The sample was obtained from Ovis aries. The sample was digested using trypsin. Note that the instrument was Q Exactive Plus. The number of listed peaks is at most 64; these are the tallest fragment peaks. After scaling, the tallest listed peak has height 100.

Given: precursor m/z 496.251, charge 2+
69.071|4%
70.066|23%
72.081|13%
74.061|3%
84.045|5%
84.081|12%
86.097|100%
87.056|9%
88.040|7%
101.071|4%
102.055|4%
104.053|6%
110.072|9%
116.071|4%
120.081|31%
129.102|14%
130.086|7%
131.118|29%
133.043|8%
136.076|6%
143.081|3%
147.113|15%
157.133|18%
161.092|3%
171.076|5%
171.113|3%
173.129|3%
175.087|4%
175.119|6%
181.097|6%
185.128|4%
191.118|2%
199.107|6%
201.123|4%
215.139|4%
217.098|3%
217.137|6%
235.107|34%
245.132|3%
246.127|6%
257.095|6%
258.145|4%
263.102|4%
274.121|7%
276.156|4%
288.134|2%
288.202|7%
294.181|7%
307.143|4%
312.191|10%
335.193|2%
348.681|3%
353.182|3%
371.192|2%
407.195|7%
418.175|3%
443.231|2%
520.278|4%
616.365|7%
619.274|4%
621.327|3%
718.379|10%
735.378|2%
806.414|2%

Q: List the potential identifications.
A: IC[Carbamidomethyl]PTLMEK, 99%

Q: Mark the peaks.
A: y1 at 147.113; y2 at 276.156; y3 at 407.195; y4 at 520.278; y5 at 621.327; y6 at 718.379; b2 at 274.121; y1-H2O at 129.102; y1-NH3 at 130.086; y2-H2O at 258.145; a2 at 246.127; int. PTL-H2O at 294.181; int. PTL at 312.191; int. PTLM at 443.231; imm P at 70.066; imm T at 74.061; imm E-H2O at 84.045; imm K-NH3 at 84.081; imm L/I at 86.097; imm E at 102.055; imm M at 104.053; imm C(cam) at 133.043

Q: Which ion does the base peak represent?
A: For m/z 86.097, the assignment is imm L/I: the immonium ion of leucine or isoleucine.

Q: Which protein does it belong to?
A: Deoxyribonuclease 1L3 (DNASE1L3, A0AC11BCH0), residues 67 to 74 (not unique: other genes encoding it, 1).